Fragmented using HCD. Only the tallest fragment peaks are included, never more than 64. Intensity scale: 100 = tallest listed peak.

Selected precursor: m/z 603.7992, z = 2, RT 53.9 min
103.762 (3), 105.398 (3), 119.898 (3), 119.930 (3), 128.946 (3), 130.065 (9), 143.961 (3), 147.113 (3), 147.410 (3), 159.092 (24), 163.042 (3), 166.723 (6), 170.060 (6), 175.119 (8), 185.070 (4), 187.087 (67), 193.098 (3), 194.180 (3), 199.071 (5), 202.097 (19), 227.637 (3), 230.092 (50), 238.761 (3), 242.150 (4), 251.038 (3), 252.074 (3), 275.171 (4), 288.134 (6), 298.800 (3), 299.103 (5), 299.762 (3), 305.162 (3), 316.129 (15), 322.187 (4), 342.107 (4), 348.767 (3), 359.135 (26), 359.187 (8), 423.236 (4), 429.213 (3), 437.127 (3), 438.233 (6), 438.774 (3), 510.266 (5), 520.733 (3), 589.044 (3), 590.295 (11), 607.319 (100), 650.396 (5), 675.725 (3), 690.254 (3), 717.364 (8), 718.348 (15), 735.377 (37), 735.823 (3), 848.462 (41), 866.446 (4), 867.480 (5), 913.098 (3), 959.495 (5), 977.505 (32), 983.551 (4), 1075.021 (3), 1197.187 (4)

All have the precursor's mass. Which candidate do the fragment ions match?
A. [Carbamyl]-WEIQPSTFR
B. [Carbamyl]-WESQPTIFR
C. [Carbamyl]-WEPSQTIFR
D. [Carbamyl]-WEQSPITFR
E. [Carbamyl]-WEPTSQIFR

Candidate A, [Carbamyl]-WEIQPSTFR. How many b and y ions match? 10 for A, 6 for B, 6 for C, 7 for D and 6 for E.

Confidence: secure, 99%
Matched peaks: immonium W = 159.092 | y1 = 175.119 | a1 = 202.097 | b1 = 230.092 | internal IQ = 242.150 | y2-NH3 = 305.162 | y2 = 322.187 | b2 = 359.135 | y6-H2O²⁺ = 359.187 | y3 = 423.236 | y4 = 510.266 | y5-NH3 = 590.295 | y5 = 607.319 | y6-H2O = 717.364 | y6-NH3 = 718.348 | y6 = 735.377 | y7 = 848.462 | y8-H2O = 959.495 | y8 = 977.505